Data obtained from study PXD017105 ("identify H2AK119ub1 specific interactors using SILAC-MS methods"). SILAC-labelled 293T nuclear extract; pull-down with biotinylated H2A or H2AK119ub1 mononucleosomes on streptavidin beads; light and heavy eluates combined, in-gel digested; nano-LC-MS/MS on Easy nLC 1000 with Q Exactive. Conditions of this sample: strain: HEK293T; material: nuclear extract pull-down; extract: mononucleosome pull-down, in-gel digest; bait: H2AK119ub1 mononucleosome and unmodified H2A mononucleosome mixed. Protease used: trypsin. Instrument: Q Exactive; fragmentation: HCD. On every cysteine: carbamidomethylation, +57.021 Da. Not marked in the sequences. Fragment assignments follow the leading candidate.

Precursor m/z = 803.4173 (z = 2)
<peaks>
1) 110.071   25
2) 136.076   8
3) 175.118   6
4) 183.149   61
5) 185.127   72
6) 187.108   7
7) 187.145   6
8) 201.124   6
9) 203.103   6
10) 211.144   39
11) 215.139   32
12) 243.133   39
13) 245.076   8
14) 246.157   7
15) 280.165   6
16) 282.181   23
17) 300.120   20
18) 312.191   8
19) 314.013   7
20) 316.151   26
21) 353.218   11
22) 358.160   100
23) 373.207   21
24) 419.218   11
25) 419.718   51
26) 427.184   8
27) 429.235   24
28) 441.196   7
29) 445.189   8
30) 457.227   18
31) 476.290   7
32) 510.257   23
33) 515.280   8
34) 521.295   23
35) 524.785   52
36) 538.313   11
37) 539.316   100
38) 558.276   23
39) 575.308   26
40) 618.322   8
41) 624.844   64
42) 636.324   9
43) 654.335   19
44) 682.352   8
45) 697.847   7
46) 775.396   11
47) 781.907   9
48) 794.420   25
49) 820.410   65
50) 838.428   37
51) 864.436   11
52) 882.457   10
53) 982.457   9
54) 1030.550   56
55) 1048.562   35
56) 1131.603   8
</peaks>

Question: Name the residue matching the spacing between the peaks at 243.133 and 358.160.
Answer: That is a gap of 115.027, so it matches aspartate (D) (residue mass 115.027).

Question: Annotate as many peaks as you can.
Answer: 183.149 (int. PI-28), 185.127 (y1), 201.124 (int. VT), 211.144 (int. PI), 215.139 (a2), 243.133 (b2), 245.076 (int. ED), 300.120 (int. PSD), 312.191 (int. TPI), 316.151 (int. DVT), 358.160 (b3), 419.718 (y7^2), 429.235 (a4), 445.189 (int. EDVT), 457.227 (b4), 510.257 (int. PIPSD), 524.785 (y9^2), 539.316 (y4), 558.276 (b5), 575.308 (y10^2), 624.844 (y11^2), 636.324 (y5-18), 654.335 (y5), 682.352 (y12^2), 794.420 (parent-18^2), 820.410 (y7-18), 838.428 (y7), 1030.550 (y9-18), 1048.562 (y9), 1131.603 (y10-18)

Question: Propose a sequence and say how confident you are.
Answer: IEDVTPIPSDSTR(+10)R(+10)
Chance of being right: 0.99

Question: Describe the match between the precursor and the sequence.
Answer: The m/z should be 803.4209 in theory, so the error is -4.5 ppm.

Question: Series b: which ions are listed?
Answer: b2, b3, b4 and b5.

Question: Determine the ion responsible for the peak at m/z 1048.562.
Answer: The peak at m/z 1048.562 comes from y9, that is, the last 9 residues (PIPSDSTRR), charge 1+.

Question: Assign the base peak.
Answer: m/z 539.316 represents y4, namely the last 4 residues (STRR), charge 1+.